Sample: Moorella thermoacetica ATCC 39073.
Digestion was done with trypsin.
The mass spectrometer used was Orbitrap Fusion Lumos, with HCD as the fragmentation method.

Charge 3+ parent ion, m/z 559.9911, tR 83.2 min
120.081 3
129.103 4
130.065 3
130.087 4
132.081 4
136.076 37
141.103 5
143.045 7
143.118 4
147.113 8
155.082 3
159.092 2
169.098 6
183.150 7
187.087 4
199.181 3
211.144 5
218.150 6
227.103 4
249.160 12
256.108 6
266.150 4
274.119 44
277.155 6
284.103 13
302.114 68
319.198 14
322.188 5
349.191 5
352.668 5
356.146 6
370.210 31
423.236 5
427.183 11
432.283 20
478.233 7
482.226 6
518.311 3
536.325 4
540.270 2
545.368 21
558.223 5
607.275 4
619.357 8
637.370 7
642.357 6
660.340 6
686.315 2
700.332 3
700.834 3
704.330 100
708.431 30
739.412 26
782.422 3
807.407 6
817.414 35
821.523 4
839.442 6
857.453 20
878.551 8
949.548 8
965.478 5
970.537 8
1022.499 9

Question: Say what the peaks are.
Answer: 129.103 -> y1-H2O+ | 130.087 -> y1-NH3+ | 136.076 -> Imm-Y | 147.113 -> y1+ | 218.150 -> y2+ | 319.198 -> y3+ | 322.188 -> b3+ | 423.236 -> b4+ | 432.283 -> y4+ | 518.311 -> b5-H2O+ | 536.325 -> b5+ | 545.368 -> y5+ | 619.357 -> b6-H2O+ | 637.370 -> b6+ | 708.431 -> y6+ | 782.422 -> b7-H2O+ | 839.442 -> b8-H2O+ | 857.453 -> b8+ | 970.537 -> b9+

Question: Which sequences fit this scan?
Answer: ALHTLTYGLYIITAK (prob. 99%)
Likely also present: DWLPEEAMK, charge 2, m/z 559.76; its peaks: 302.114 -> b2+ | 349.191 -> y3+ | 478.233 -> y4+ | 607.275 -> y5+ | 704.330 -> y6+ | 817.414 -> y7+